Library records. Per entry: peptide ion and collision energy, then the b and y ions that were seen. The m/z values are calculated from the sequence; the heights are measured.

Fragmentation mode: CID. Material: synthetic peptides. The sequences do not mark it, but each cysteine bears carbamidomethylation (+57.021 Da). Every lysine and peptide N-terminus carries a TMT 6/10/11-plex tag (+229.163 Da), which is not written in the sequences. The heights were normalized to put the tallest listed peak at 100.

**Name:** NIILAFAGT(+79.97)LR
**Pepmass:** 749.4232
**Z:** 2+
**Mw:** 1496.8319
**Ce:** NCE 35
Mass;I;assignment
288.203;100;y2
299.141;2;y5^2
344.213;25;b1
372.676;2;y6^2
457.297;41;b2
469.217;2;y3
521.278;1;y9^2
526.238;5;y4
570.381;53;b3
577.820;2;y10^2
597.276;20;y5
683.465;59;b4
754.502;24;b5
815.381;18;y7
901.571;43;b6
928.465;17;y8
972.608;37;b7
1029.629;13;b8
1041.549;21;y9
1154.633;13;y10
1210.643;2;b9
1323.728;4;b10

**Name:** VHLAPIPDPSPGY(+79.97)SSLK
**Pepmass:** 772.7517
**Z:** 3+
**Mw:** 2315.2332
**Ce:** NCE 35
Mass;I;assignment
290.194;1;b3^2
325.713;2;b4^2
329.239;1;b1
374.239;6;b5^2
376.276;9;y1
430.781;8;b6^2
466.298;4;b2
479.308;2;b7^2
482.241;1;y6^2
489.360;4;y2
530.768;59;y7^2
536.821;25;b8^2
574.284;3;y8^2
576.392;5;y3
579.382;8;b3
585.348;2;b9^2
622.810;75;y9^2
628.864;11;b10^2
650.419;34;b4
663.424;9;y4
677.390;2;b11^2
680.323;2;y10^2
705.901;4;b12^2
728.850;100;y11^2
747.471;4;b5
827.416;7;b13^2
833.918;23;y13^2
860.556;92;b6
869.437;3;y14^2
870.932;3;b14^2
906.453;6;y5
925.979;1;y15^2
963.475;6;y6
970.990;2;b16^2
994.508;2;y16^2
1060.528;22;y7
1072.635;49;b8
1147.560;2;y8
1169.688;1;b9
1244.613;16;y9
1256.720;12;b10
1359.640;1;y10
1456.692;4;y11

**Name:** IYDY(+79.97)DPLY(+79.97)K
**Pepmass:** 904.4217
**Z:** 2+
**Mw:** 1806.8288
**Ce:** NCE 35
Mass;I;assignment
343.254;8;b1
376.276;24;y1
506.318;7;b2
619.305;12;y2
621.345;31;b3
732.389;4;y3
733.298;2;y8^2
829.442;100;y4
864.374;72;b4
944.469;6;y5
979.401;87;b5
1076.454;1;b6
1187.499;17;y6
1189.538;9;b7
1302.526;4;y7
1432.568;7;b8
1465.589;10;y8

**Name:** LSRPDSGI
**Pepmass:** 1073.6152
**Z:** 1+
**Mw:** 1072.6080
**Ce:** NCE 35
Mass;I;assignment
343.254;3;b1
430.286;2;b2
586.387;12;b3
644.336;1;y6
683.440;1;b4
731.368;2;y7
798.467;100;b5
885.499;4;b6
942.521;5;b7

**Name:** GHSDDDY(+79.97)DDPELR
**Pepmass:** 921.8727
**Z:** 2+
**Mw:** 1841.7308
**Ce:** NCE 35
Mass;I;assignment
288.203;19;y2
424.251;2;b2
514.298;100;y4
551.708;2;y8^2
607.714;1;b8^2
626.310;14;b4
629.325;16;y5
713.754;1;b10^2
741.336;15;b5
778.780;5;y12^2
834.817;4;b12^2
856.363;17;b6
987.382;8;y7
1102.409;9;y8
1214.420;25;b8
1217.436;12;y9
1329.447;97;b9
1332.463;3;y10
1419.495;3;y11
1555.542;6;b11
1556.554;6;y12
1668.626;2;b12

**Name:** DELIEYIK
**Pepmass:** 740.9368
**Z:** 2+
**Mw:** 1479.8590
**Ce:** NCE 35
Mass;I;assignment
345.197;36;b1
376.276;100;y1
447.779;8;y5^2
474.240;66;b2
489.360;57;y2
587.324;60;b3
652.423;77;y3
700.408;59;b4
781.466;53;y4
829.450;53;b5
894.550;30;y5
992.514;54;b6
1007.634;16;y6
1105.598;20;b7
1136.676;7;y7